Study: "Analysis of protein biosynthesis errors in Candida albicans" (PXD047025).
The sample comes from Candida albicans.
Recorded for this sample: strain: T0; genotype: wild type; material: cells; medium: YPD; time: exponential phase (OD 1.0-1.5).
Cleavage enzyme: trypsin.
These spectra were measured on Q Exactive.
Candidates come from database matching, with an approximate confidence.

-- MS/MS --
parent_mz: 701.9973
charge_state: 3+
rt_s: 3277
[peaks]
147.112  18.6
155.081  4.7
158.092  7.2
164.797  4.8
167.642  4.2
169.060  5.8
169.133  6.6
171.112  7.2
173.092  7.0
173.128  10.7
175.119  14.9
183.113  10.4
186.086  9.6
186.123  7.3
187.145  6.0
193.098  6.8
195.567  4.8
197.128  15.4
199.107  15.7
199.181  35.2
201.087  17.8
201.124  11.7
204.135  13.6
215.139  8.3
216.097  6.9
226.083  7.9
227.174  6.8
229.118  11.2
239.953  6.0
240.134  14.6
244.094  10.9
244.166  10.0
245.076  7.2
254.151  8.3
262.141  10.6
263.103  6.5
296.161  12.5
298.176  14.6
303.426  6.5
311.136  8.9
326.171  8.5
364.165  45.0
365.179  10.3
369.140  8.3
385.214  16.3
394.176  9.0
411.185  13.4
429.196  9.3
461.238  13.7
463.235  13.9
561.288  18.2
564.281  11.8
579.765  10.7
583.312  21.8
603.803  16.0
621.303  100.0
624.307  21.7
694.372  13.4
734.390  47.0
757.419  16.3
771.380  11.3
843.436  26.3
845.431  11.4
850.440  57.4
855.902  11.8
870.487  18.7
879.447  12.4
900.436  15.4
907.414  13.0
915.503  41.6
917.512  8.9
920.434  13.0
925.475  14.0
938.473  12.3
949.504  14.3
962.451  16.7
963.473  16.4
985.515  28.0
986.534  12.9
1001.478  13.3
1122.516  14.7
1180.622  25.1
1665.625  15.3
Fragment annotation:
m/z 147.11: y1
m/z 204.14: y2
m/z 364.17: y3
m/z 463.24: y4
m/z 564.28: y5
m/z 621.30: y6
m/z 734.39: y7
m/z 199.11: b2
m/z 298.18: b3
m/z 461.24: b4
m/z 624.31: b5
m/z 771.38: b6
m/z 186.12: y2-18
m/z 845.43: y8-18
m/z 171.11: a2
Peptide candidates: {"TPVYYFQGGNNELGTVC[Carbamidomethyl]GK": "99%"}
Theoretical neutral mass: 2102.9731 Da
Intensity explained: 28%
Backbone bonds with an ion: 12 of 18
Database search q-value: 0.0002
Observed mass: 2102.970 Da
Order not fixed by the main ion series: T1-P2, Q7-E12